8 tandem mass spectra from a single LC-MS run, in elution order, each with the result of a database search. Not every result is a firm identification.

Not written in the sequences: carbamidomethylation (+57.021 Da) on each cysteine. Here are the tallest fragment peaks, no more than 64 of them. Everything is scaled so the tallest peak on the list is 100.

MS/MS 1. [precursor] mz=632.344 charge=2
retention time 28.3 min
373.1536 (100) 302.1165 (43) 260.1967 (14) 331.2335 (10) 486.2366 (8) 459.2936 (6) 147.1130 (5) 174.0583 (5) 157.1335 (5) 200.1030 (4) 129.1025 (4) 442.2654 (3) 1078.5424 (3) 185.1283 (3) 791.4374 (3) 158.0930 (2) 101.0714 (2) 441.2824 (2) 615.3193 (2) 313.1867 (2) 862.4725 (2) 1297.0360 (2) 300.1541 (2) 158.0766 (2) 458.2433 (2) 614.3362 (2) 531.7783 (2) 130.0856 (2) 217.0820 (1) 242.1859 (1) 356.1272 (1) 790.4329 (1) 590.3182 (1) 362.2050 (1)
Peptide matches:
* LADTASIDIQSK at M+2, likely
Assignments:
ion	m/z
imm(Q)	101.0714
y(1)-H2O	129.1025
y(1)-NH3	130.0856
y(1)	147.1130
a(2)	157.1335
b(2)	185.1283
b(3)	300.1541
y(3)	362.2050
y(5)	590.3182
y(7)	790.4329
y(7) isotope	791.4374

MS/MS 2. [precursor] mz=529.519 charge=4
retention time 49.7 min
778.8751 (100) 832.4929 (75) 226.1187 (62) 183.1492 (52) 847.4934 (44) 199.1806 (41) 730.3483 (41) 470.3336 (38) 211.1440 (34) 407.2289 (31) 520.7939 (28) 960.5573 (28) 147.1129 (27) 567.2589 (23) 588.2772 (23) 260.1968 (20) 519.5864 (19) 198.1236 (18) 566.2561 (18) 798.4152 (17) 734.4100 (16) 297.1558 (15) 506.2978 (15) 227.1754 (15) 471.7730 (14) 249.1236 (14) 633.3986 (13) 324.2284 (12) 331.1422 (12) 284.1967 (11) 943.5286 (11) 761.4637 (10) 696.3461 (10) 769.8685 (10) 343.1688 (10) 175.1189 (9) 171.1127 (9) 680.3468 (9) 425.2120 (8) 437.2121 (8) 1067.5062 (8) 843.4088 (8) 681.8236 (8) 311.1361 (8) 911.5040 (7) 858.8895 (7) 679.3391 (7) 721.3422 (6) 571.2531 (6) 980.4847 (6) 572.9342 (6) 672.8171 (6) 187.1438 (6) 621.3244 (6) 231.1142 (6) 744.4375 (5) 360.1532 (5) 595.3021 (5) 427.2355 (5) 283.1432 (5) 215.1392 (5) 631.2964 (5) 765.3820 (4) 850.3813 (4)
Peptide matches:
* ILGLCPPTGHSHFTLCFR at M+2, confident
Assignments:
ion	m/z
y(1)	175.1189
a(2)	199.1806
b(2)	227.1754
b(3)	284.1967
int GLC	331.1422
y(13)^3+	519.5864
y(14)^3+	572.9342
y(4)	595.3021
y(10)^2+	631.2964
y(11)-H2O^2+	672.8171
y(11)^2+	681.8236
y(5)	696.3461
y(12)-H2O^2+	721.3422
y(12)^2+	730.3483
y(13)-H2O^2+	769.8685
y(13)^2+	778.8751
y(6)	843.4088
y(14)-NH3^2+	850.3813
y(14)^2+	858.8895
y(7)	980.4847
y(8)	1067.5062

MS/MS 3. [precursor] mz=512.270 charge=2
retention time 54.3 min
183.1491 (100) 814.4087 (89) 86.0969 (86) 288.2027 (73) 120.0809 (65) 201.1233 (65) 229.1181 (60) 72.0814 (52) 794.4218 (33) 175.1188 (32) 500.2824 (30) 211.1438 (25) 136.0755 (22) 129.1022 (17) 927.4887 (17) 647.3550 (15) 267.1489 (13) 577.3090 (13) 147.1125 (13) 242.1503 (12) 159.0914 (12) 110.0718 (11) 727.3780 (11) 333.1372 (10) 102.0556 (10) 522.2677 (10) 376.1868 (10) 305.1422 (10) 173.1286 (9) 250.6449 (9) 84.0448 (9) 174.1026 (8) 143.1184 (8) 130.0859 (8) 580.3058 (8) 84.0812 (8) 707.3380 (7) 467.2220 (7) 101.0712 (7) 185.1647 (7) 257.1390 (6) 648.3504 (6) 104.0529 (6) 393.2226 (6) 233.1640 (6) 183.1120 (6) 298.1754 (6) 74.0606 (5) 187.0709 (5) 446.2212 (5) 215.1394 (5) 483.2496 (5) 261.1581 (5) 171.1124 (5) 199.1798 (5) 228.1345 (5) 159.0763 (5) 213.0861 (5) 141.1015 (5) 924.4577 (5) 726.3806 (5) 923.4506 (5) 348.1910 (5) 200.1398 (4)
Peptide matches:
* VEFIWNSK at M+1, probable
Assignments:
ion	m/z
imm(V)	72.0814
imm(E-H2O)	84.0448
imm(K-NH3)	84.0812
imm(L/I)	86.0969
imm(E)	102.0556
imm(F)	120.0809
y(1)-H2O	129.1022
y(1)-NH3	130.0859
y(1)	147.1125
imm(W)	159.0914
a(2)	201.1233
b(2)	229.1181
y(3)	348.1910
b(3)	376.1868
y(5)	647.3550
y(6)	794.4218
y(7)	923.4506
y(7) isotope	924.4577

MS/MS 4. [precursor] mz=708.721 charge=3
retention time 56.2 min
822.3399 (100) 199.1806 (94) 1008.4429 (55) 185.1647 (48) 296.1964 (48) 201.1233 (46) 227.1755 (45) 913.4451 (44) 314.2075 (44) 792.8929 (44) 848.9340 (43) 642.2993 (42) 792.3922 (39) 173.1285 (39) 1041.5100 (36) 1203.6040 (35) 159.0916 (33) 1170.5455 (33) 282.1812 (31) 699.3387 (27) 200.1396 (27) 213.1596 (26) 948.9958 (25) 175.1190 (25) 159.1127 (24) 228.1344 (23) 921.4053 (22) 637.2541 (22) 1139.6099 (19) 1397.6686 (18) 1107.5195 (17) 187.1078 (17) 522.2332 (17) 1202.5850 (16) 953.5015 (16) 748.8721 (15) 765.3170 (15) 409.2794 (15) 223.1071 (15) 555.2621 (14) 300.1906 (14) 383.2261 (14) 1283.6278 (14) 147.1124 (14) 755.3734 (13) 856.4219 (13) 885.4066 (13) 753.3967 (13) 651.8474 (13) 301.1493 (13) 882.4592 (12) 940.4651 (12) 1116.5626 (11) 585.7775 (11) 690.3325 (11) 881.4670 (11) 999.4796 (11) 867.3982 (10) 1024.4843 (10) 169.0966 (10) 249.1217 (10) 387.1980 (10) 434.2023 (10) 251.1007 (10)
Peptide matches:
* LLSILSVNLEQGTISHNER at M+1, confident
Assignments:
ion	m/z
int SV-CO	159.1127
int SV-H2O	169.0966
int LS-CO	173.1285
y(1)	175.1190
int SV	187.1078
a(2)	199.1806
int NL-CO	200.1396
int LS	201.1233
b(2)	227.1755
int NL	228.1344
int LSV-H2O	282.1812
b(3)-H2O	296.1964
int LSV	300.1906
int SVN	301.1493
b(3)	314.2075
b(4)-H2O	409.2794
y(4)	555.2621
y(10)^2+	585.7775
y(5)	642.2993
y(12)-H2O^2+	690.3325
y(12)^2+	699.3387
y(13)^2+	748.8721
y(6)	755.3734
y(14)^2+	792.3922
y(14)^2+ isotope	792.8929
y(15)^2+	848.9340
y(7)	856.4219
y(8)	913.4451
y(17)-NH3^2+	940.4651
y(17)^2+	948.9958
y(9)-NH3	1024.4843
y(9)	1041.5100
y(10)	1170.5455
y(11)	1283.6278
y(12)	1397.6686

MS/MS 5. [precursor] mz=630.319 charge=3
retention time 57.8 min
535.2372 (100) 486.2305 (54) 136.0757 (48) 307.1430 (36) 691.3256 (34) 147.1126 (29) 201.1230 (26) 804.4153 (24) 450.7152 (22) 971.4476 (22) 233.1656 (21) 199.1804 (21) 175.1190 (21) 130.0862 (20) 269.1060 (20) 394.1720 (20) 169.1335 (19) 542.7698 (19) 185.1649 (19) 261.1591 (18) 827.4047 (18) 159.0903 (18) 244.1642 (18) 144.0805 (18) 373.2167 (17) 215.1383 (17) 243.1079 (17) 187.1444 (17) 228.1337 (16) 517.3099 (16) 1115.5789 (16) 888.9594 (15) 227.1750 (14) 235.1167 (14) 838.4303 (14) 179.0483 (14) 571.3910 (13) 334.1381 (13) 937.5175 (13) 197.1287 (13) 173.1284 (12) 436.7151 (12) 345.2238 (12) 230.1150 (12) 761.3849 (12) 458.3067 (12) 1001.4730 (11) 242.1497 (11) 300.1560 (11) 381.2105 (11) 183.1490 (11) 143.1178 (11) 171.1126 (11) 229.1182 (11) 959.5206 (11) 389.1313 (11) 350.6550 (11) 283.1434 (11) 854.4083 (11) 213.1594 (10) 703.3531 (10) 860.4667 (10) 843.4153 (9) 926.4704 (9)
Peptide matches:
* MHFFHSLALLGVPMCK at M+1, confident
Assignments:
ion	m/z
y(1)-NH3	130.0862
y(1)	147.1126
b(2)	269.1060
y(2)	307.1430
b(5)^2+	350.6550
int PMC	389.1313
b(6)^2+	394.1720
b(7)^2+	450.7152
b(8)^2+	486.2305
y(4)	535.2372
b(9)^2+	542.7698
y(6)	691.3256
y(7)	804.4153
b(8)	971.4476

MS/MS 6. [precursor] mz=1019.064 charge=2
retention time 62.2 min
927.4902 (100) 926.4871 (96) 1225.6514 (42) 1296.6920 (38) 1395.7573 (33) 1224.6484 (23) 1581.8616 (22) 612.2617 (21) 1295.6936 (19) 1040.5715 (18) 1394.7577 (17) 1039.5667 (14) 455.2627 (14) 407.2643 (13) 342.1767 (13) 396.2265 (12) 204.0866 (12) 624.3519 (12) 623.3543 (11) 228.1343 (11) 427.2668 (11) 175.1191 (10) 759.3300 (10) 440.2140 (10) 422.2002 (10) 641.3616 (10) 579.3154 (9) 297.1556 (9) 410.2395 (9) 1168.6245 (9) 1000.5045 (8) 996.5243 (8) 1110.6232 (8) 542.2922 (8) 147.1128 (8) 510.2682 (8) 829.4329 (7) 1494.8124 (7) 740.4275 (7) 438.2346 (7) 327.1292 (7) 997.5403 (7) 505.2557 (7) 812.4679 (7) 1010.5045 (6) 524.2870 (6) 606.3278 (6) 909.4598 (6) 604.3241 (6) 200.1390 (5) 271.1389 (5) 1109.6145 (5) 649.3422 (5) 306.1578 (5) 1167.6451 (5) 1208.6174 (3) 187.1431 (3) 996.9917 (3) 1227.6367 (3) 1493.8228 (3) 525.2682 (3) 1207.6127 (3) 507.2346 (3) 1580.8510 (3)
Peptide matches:
* AGVNISVVAGQLPPGAVAQMR at M+2, probable
Assignments:
ion	m/z
y(1)	175.1191
a(3)	200.1390
b(3)	228.1343
int GVN	271.1389
y(2)	306.1578
b(4)	342.1767
int GQLP	396.2265
a(5)	427.2668
b(5)-NH3	438.2346
b(5)	455.2627
y(4)	505.2557
b(6)-H2O	524.2870
b(6)-NH3	525.2682
b(6)	542.2922
y(5)	604.3241
b(7)-H2O	623.3543
b(7)-H2O isotope	624.3519
b(7)	641.3616
b(8)	740.4275
y(8)	829.4329
y(9)-NH3	909.4598
y(9)	926.4871
y(9) isotope	927.4902
y(10)	1039.5667
y(10) isotope	1040.5715
y(12)-NH3	1207.6127
y(12)-NH3 isotope	1208.6174
y(12)	1224.6484
y(12) isotope	1225.6514
y(13)	1295.6936
y(13) isotope	1296.6920
y(14)	1394.7577
y(14) isotope	1395.7573
y(15)	1493.8228
y(16)	1580.8510
y(16) isotope	1581.8616

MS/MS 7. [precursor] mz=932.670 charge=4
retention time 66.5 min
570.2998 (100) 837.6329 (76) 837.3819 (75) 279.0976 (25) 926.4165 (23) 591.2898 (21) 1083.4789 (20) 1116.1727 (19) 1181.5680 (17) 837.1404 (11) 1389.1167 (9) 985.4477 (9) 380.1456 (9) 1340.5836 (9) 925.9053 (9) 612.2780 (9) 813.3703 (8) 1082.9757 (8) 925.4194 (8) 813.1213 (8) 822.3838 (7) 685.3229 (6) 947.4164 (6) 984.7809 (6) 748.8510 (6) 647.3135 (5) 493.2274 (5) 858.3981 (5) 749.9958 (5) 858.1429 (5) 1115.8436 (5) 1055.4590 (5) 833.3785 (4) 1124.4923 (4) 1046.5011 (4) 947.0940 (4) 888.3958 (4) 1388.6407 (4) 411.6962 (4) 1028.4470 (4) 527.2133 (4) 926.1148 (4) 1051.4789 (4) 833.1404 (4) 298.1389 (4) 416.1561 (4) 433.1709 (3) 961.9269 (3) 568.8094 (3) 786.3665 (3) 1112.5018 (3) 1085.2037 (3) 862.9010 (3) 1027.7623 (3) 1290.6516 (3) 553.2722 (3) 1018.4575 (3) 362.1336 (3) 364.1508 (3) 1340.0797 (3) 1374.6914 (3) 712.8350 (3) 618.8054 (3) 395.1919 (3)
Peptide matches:
* YDTPPAELTQNTFHGMFYDWEPVYHDPPSNR at M+3, probable
Assignments:
ion	m/z
b(2)	279.0976
int PAE	298.1389
b(3)-H2O	362.1336
b(3)	380.1456
int PPAE	395.1919
y(7)^2+	411.6962
int YHD	416.1561
y(8)^2+	493.2274
y(5)-NH3	553.2722
y(5)	570.2998
y(10)^2+	591.2898
int PVYHD	612.2780
y(6)	685.3229
y(12)^2+	748.8510
y(7)	822.3838
y(8)	985.4477
y(17)^2+	1055.4590
y(27)^3+	1083.4789
y(28)^3+	1115.8436
y(28)^3+ isotope	1116.1727
y(10)	1181.5680

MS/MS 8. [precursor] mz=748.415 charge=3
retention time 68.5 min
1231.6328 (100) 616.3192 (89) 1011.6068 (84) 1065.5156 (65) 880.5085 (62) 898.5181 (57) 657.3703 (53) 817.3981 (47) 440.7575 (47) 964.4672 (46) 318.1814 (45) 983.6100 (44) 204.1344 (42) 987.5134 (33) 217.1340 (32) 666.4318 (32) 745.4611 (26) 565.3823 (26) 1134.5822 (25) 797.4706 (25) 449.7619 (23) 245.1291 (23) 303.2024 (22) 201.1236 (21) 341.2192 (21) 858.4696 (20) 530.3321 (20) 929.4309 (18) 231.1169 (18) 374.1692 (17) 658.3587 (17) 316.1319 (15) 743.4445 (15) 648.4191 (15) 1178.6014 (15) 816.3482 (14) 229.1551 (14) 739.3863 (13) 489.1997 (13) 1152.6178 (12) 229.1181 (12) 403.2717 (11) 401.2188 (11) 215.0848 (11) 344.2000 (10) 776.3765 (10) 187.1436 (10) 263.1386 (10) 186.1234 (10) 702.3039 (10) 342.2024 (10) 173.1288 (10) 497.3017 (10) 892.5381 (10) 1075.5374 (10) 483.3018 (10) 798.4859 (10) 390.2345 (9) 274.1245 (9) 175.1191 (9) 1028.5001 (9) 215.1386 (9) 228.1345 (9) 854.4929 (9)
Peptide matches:
* LRVPVTMTLPFEDNVNIVGK at M+1, confident
Assignments:
ion	m/z
int VT-CO	173.1288
y(2)-H2O	186.1234
int TL-CO	187.1436
int VT	201.1236
y(2)	204.1344
int TL	215.1386
int PF-CO	217.1340
int NI	228.1345
int PF	245.1291
y(3)	303.2024
int PFE	374.1692
b(7)-H2O^2+	390.2345
b(8)-H2O^2+	440.7575
b(8)^2+	449.7619
int PFED	489.1997
b(9)-H2O^2+	497.3017
y(5)	530.3321
b(5)	565.3823
y(11)^2+	616.3192
b(6)-H2O	648.4191
b(6)	666.4318
y(7)	743.4445
b(7)	797.4706
y(8)	858.4696
b(8)-H2O	880.5085
b(8)	898.5181
a(9)	983.6100
y(9)	987.5134
b(9)	1011.6068
y(10)	1134.5822
y(11)	1231.6328

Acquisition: The sample derives from Psylliodes chrysocephalus. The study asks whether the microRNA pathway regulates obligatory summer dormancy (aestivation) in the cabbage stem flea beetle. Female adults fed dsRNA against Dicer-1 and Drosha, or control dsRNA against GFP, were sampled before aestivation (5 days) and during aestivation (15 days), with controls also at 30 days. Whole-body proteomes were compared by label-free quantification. The proteins were cleaved with trypsin. Data were collected with HCD fragmentation on Q Exactive.